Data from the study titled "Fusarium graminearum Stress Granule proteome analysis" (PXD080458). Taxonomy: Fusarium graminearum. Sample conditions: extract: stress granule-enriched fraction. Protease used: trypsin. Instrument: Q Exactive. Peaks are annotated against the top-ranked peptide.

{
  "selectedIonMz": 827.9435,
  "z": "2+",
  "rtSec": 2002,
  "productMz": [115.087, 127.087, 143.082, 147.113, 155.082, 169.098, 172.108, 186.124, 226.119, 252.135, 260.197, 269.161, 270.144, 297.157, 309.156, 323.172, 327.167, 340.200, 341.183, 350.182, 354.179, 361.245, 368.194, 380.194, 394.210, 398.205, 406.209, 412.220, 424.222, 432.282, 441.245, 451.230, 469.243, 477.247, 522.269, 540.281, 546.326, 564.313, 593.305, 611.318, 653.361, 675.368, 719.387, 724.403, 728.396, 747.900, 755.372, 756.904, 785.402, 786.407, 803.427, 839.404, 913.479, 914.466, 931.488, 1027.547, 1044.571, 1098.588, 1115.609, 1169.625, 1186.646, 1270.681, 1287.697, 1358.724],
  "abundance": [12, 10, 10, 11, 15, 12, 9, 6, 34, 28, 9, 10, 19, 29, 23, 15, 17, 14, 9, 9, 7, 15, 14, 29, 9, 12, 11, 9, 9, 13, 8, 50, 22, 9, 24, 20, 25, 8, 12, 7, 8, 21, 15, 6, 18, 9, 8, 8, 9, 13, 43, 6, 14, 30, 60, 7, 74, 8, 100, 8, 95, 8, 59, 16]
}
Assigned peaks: 115.09 a_2; 127.09 internal-GP-CO; 143.08 b_2; 147.11 y_1; 155.08 internal-GP; 169.10 internal-PA; 172.11 a_3; 226.12 internal-AGP; 252.14 internal-PAT-H2O; 260.20 y_2; 269.16 a_4; 270.14 internal-PAT; 297.16 b_4; 327.17 internal-GPAT; 340.20 a_5; 341.18 internal-PATA; 350.18 b_5-H2O; 361.25 y_3; 368.19 b_5; 412.22 internal-PATAA; 432.28 y_4; 441.25 a_6; 451.23 b_6-H2O; 469.24 b_6; 522.27 b_7-H2O; 540.28 b_7; 546.33 y_5; 593.31 b_8-H2O; 611.32 b_8; 675.37 y_6; 719.39 y_14-H2O 2+; 724.40 b_9; 728.40 y_14 2+; 747.90 y_15-H2O 2+; 756.90 y_15 2+; 786.41 y_7-NH3; 803.43 y_7; 913.48 y_8-H2O; 914.47 y_8-NH3; 931.49 y_8; 1027.55 y_9-NH3; 1044.57 y_9; 1098.59 y_10-NH3; 1115.61 y_10; 1169.63 y_11-NH3; 1186.65 y_11; 1270.68 y_12-NH3; 1287.70 y_12; 1358.72 y_13
Best candidate: AAGPATAALQQENATLK [0.99]
Mods: none
Chemical formula: C70H119N21O25
Share of listed intensity explained: 87%
Bond coverage: 15 of 16
Protein match: End binding 1 protein (FUG_LOCUS103818, A0A1B0P444)
Protein positions: 155-171
Taxon: Gibberella zeae
Neutral mass: 1653.872 Da
Stretches of unproven order: none